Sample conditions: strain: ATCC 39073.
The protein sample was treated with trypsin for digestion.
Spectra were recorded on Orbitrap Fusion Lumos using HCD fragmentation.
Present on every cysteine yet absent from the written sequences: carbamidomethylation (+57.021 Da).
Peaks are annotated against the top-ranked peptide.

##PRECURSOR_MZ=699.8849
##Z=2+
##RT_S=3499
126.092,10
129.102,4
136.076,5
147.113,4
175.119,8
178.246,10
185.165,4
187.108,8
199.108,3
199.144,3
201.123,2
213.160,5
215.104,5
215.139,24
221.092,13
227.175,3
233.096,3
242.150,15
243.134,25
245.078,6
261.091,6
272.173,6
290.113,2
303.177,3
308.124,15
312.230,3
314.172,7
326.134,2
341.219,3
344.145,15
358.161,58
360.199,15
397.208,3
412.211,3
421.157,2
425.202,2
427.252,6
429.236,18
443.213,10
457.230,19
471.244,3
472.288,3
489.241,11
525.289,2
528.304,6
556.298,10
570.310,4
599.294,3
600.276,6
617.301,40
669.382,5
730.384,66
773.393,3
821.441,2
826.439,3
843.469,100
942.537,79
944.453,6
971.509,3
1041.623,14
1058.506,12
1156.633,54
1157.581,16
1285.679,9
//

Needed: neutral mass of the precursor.
It is 1397.755 Da, since (m/z − 1.00728) × 2 gives that value.

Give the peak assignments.
y1 = 175.119; int(VL-CO) = 185.165; int(DV-CO) = 187.108; int(VV) = 199.144; int(VL) = 213.160; int(DV) = 215.104; a2 = 215.139; int(LI) = 227.175; int(IQ) = 242.150; b2 = 243.134; int(ED) = 245.078; y3 = 303.177; int(VVL) = 312.230; int(DVV) = 314.172; int(EDV-H2O) = 326.134; int(EDV) = 344.145; b3 = 358.161; y4 = 360.199; int(DVVL) = 427.252; a4 = 429.236; int(EDVV) = 443.213; b4 = 457.230; y5 = 489.241; a5 = 528.304; b5 = 556.298; y11-NH3++ = 570.310; y6-H2O = 599.294; y6-NH3 = 600.276; y6 = 617.301; b6 = 669.382; y7 = 730.384; y8-NH3 = 826.439; y8 = 843.469; y9 = 942.537; y11 = 1156.633; y12 = 1285.679

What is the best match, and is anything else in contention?
IEDVVLIQEGGAR
Match confidence: firm
Next best: nothing close

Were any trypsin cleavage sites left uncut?
None.

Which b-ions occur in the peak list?
b2, b3, b4, b5 and b6.